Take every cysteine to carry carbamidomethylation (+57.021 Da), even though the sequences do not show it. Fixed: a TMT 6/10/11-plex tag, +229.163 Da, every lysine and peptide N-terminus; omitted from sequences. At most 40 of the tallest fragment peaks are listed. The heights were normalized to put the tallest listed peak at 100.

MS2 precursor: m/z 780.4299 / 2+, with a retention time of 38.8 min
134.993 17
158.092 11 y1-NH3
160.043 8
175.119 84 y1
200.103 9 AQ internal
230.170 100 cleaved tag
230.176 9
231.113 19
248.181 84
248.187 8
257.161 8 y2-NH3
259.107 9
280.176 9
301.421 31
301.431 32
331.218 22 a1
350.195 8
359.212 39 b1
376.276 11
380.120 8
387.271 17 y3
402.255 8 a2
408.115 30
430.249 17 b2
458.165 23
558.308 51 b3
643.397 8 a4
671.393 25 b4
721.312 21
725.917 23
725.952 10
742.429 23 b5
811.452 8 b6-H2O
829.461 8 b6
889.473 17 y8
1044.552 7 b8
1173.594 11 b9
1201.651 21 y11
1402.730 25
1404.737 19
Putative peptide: EAQLASSQEIVR (confidence 90%)
PTMs: only the fixed ones; Formula: C63[13C]4H115N18[15N]O23; Calculated monoisotopic mass: 1558.8518 Da; Cleavages seen: 9 of 11; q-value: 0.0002; Protein's organism: Mus musculus; Order not fixed by the main ion series: S7-Q8, I10-V11

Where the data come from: The sample comes from Mus musculus. Peptides were produced with trypsin as the protease. The instrument was Q Exactive HF, and the fragmentation method was HCD.